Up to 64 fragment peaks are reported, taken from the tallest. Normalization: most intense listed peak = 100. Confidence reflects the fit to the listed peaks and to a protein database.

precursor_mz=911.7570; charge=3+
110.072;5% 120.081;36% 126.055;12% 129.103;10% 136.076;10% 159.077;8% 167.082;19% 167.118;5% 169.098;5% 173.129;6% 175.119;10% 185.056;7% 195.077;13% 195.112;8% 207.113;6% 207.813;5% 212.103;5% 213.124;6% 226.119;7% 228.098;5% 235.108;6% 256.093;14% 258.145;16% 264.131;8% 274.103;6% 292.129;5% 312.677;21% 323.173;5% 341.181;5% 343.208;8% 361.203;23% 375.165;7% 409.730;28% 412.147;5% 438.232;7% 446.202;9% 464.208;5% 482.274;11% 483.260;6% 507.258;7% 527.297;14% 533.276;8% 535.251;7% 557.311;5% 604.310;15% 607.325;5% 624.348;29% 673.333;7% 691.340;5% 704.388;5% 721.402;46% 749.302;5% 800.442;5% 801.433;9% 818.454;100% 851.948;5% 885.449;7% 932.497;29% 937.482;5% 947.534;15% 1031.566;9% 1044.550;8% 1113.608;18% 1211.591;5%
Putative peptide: DSASSFTAPS[Phospho]PPTAASFVNPPPPSPAR, probability 35%; or DSASSFT[Phospho]APSPPTAASFVNPPPPSPAR, probability 20%; or DSASS[Phospho]FTAPSPPTAASFVNPPPPSPAR, probability 15%; or DSAS[Phospho]SFTAPSPPTAASFVNPPPPSPAR, probability 10%; or anything else, probability 20%
Too few site-determining ions to place the modification firmly.
Species: Neurospora crassa
Peak identities, taking the likeliest candidate: 175.119 = y1 | 343.208 = y3 | 527.297 = y5 | 624.348 = y6 | 312.677 = y6^2+ | 721.402 = y7 | 361.203 = y7^2+ | 818.454 = y8 | 409.730 = y8^2+ | 932.497 = y9 | 1031.566 = y10 | 851.948 = y17^2+ | 274.103 = b3 | 207.113 = y4-NH3^2+ | 607.325 = y6-NH3 | 800.442 = y8-H2O | 801.433 = y8-NH3 | 185.056 = b2-H2O | 256.093 = b3-H2O | 159.077 = internal-SA | 167.118 = internal-PP-CO | 169.098 = internal-AP | 195.112 = internal-PP | 212.103 = internal-NP | 235.108 = internal-SF | 341.181 = internal-PTAA | 438.232 = internal-PPTAA | 120.081 = immonium F

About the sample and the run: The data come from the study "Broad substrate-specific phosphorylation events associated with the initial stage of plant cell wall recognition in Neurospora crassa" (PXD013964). The origin of the sample is Neurospora crassa. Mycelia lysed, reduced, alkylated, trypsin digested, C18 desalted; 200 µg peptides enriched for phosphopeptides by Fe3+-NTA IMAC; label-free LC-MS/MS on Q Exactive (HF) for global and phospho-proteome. Sample conditions: strain: FGSC 2489; genotype: wild type; medium: Vogel's salts, pre-grown on 2% sucrose; treatment: D-glucose; dose: 2 mM; time: 2 minute; extract: IMAC phosphopeptide enrichment. The digestion used trypsin.